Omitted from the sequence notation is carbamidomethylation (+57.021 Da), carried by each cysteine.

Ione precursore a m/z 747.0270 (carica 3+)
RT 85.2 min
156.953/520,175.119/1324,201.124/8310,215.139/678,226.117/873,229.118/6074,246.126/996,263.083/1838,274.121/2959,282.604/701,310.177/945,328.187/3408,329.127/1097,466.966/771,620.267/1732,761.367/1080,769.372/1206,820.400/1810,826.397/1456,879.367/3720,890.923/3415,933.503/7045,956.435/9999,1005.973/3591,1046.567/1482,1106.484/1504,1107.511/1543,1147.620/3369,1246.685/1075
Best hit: DLVMEDTGVRNEAQEEIYK, 90%
Theoretical neutral mass: 2238.0474 Da
Precursor error: +5.2 ppm
Share of listed intensity explained: 52%
Cleavages seen: 5 of 18
Protein match: Nucleolar GTP-binding protein 2 (Gnl2, Q99LH1)
Protein positions: 181-199
Organism: Mus musculus
Stretches of unproven order: D1-L2, D6-I17, Y18-K19
Peak assignments: 956.435 -> y16 2+ | 201.124 -> a2 | 229.118 -> b2 | 1005.973 -> y17 2+ | 890.923 -> y15 2+ | 328.187 -> b3 | 1106.484 -> y9-NH3 | 826.397 -> y14 2+ | 310.177 -> y2

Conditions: The sample was prepared from Mus musculus. Sample conditions: strain: LLCsr; tumor type: lung cancer; extract: membrane-enriched fraction. Digest: trypsin. Acquired on Q Exactive with HCD.